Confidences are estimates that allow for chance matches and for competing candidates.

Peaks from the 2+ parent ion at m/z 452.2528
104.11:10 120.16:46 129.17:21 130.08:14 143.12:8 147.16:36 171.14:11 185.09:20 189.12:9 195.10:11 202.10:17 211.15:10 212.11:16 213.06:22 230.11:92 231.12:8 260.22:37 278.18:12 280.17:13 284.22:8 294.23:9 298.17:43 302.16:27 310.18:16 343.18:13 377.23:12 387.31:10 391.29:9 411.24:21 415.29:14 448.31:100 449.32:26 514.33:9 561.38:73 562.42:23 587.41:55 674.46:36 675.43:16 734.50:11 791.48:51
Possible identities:
- DNLLGMLK - 99%
Modifications: none
Elemental formula: C39H70N10O12S
Error: +1.7 ppm
Explained intensity: 55%
Backbone bonds with an ion: 6 of 7
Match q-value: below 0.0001
Fragment ions: 147.16 = y1, 260.22 = y2, 391.29 = y3, 448.31 = y4, 561.38 = y5, 674.46 = y6, 230.11 = b2, 343.18 = b3, 129.17 = y1-H2O, 212.11 = b2-H2O, 213.06 = b2-NH3, 202.10 = a2, 104.11 = Imm-M, 449.32 = y4 13C, 562.42 = y5 13C, 675.43 = y6 13C

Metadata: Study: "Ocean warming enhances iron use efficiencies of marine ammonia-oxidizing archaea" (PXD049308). Source organism: Nitrosopumilus maritimus SCM1. Peptides were generated by digestion with trypsin. Recorded on Orbitrap Fusion. Expect fragment mass errors of up to 0.5 m/z.